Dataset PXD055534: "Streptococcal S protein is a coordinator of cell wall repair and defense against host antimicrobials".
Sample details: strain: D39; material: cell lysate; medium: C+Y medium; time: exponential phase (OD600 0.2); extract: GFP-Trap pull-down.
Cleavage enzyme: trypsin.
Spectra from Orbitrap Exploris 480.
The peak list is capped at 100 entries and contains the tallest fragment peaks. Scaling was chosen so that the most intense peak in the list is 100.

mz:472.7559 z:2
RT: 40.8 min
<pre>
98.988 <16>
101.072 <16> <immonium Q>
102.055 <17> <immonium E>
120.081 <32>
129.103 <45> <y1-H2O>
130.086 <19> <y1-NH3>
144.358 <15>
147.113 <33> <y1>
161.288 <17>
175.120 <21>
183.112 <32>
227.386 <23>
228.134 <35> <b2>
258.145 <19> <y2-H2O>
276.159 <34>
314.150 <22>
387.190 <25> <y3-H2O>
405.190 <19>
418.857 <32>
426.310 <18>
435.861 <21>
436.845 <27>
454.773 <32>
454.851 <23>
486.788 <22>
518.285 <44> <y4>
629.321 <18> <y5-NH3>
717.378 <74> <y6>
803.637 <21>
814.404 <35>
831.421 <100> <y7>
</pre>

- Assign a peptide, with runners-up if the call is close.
  - INAQIEEK [0.99]

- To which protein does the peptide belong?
  Cell division protein FtsL (ftsL, Q8DR70), residues 58 to 65.

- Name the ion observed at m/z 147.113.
  The peak at m/z 147.113 belongs to y1, i.e. the last residue (K), charge 1+.